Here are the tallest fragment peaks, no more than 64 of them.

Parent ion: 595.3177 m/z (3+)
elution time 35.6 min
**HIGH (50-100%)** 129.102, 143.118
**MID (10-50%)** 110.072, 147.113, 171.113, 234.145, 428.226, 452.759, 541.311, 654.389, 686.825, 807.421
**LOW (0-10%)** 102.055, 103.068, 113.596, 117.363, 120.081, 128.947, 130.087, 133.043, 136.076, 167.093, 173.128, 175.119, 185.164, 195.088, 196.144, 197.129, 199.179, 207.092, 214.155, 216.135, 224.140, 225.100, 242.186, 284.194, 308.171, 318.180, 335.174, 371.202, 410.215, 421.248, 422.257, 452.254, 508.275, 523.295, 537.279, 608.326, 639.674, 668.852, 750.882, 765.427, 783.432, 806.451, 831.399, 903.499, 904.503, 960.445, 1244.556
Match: GILKKGDEC(cam)ELLGHSK
Probability correct: 99%
Mods: carbamidomethylation on C9; Bond coverage: 12 of 15; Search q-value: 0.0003; Source protein: Elongation factor Tu, mitochondrial (TUFM, P49411); Location: 285-300; Species: Homo sapiens; Neutral mass: 1782.931 Da
Ions assigned: 102.055 [imm(E)]; 110.072 [imm(H)]; 129.102 [y1-H2O]; 130.087 [y1-NH3]; 133.043 [imm(C(cam))]; 143.118 [a2]; 147.113 [y1]; 167.093 [internal GH-CO]; 171.113 [b2]; 195.088 [internal GH]; 216.135 [y2-H2O]; 225.100 [internal HS]; 234.145 [y2]; 242.186 [internal LK]; 284.194 [b3]; 308.171 [internal LGH]; 371.202 [y3]; 410.215 [y4-H2O]; 421.248 [b8++]; 428.226 [y4]; 523.295 [y5-H2O]; 541.311 [y5]; 654.389 [y6]; 686.825 [y12++]; 750.882 [y13++]; 765.427 [y7-H2O]; 783.432 [y7]; 807.421 [y14++]; 1244.556 [y11]

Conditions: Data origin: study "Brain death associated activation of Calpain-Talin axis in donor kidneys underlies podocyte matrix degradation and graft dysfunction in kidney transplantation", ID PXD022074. This sample is of Homo sapiens origin. The sample: run type: fraction series; material: kidney cortex biopsy, pooled; fraction: gel slice 14. Proteins were cut into peptides with trypsin. The instrument was Q Exactive HF.